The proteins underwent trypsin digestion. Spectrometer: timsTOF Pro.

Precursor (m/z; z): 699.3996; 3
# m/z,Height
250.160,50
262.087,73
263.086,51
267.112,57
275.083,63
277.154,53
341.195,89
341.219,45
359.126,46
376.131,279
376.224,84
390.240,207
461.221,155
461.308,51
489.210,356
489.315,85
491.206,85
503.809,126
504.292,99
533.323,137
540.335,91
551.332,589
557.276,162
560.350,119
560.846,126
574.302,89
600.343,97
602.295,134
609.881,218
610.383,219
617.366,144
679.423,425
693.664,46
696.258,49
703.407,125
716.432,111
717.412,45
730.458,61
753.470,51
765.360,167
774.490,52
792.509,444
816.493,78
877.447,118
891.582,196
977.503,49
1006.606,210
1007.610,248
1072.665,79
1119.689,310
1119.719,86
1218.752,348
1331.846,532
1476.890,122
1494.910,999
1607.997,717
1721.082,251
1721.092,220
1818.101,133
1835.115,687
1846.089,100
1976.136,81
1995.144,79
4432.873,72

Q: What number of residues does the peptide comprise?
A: Residues: 18.

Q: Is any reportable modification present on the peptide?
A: Yes, the following: carbamidomethylation on C2.

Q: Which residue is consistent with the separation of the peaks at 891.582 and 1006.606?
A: The spacing comes out at 115.024. That corresponds to aspartate (D), residue mass 115.027.

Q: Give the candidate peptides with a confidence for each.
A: TC[Carbamidomethyl]NLIYIVLDVLKPLGHK
Probability correct: 99%

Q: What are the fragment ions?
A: 262.087 (b2), 275.083 (C[Carbamidomethyl]N internal), 277.154 (IY internal), 341.195 (y3), 341.219 (NLI internal), 376.131 (b3), 376.224 (YIV internal), 390.240 (LIY internal), 461.221 (a4), 489.210 (b4), 503.809 (y9++), 551.332 (y5), 560.350 (y10++), 560.846 (y10++ isotope), 574.302 (a5), 602.295 (b5), 609.881 (y11++), 610.383 (y11++ isotope), 679.423 (y6), 765.360 (b6), 792.509 (y7), 891.582 (y8), 977.503 (b8), 1006.606 (y9), 1007.610 (y9 isotope), 1119.689 (y10), 1218.752 (y11), 1331.846 (y12), 1476.890 (y13-H2O), 1494.910 (y13), 1607.997 (y14), 1721.082 (y15), 1818.101 (y16-NH3), 1835.115 (y16), 1995.144 (y17)

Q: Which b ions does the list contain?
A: b2, b3, b4, b5, b6 and b8.

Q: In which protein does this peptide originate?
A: Uncharacterized protein (EDS130_LOCUS16860, A0A814JMD2, Adineta ricciae), residues 140 to 157 (not unique: other genes encoding it, 4).

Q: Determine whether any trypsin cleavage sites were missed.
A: It has none.